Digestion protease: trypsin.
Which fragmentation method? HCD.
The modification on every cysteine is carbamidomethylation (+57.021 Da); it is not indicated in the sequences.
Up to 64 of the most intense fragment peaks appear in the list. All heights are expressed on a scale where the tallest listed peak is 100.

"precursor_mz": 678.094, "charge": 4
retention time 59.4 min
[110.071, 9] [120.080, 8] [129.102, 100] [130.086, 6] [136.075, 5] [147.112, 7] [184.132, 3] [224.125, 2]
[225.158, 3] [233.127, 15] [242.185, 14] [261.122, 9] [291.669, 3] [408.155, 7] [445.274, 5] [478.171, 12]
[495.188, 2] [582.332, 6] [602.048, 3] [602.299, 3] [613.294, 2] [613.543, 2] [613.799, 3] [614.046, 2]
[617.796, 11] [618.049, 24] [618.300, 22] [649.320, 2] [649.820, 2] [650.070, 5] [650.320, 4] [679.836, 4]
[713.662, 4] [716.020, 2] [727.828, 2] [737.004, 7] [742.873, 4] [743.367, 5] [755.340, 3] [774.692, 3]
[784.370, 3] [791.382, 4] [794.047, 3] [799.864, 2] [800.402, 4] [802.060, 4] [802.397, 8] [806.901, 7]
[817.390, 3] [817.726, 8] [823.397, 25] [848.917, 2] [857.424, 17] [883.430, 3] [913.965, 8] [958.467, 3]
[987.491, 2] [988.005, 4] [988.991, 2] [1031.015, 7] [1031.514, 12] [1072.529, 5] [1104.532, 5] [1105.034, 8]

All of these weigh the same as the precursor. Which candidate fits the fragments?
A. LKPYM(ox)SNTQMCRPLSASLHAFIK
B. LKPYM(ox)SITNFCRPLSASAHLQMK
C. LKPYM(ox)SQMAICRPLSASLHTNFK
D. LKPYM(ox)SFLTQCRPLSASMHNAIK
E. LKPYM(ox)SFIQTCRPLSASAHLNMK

D
The counts of b and y ions that match are 7 for A, 6 for B, 6 for C, 17 for D and 12 for E.

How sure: 99%
Assigned peaks:
| m/z | ion |
|---|---|
| 147.112 | y1+ |
| 445.274 | y4+ |
| 582.332 | y5+ |
| 291.669 | y5++ |
| 800.402 | y7+ |
| 958.467 | y9+ |
| 742.873 | y13++ |
| 806.901 | y14++ |
| 857.424 | y15++ |
| 913.965 | y16++ |
| 987.491 | y17++ |
| 1031.015 | y18++ |
| 1104.532 | y19++ |
| 823.397 | y21+++ |
| 617.796 | y21++++ |
| 649.820 | y22++++ |
| 242.185 | b2+ |
| 883.430 | b7+ |
| 817.390 | b21+++ |
| 129.102 | y1-H2O+ |
| 130.086 | y1-NH3+ |
| 848.917 | y15-NH3++ |
| 1072.529 | y19-CH4SO++ |
| 225.158 | b2-NH3+ |
| 408.155 | int PYM(ox) |
| 495.188 | int PYM(ox)S |
| 755.340 | int PYM(ox)SFL |
| 110.071 | imm(H) |
| 120.080 | imm(F) |
| 136.075 | imm(Y) |
| 618.049 | y21++++ isotope |
| 618.300 | y21++++ 2nd isotope |
| 650.070 | y22++++ isotope |
| 650.320 | y22++++ 2nd isotope |
| 817.726 | b21+++ isotope |
| 1031.514 | y18++ isotope |
| 1105.034 | y19++ isotope |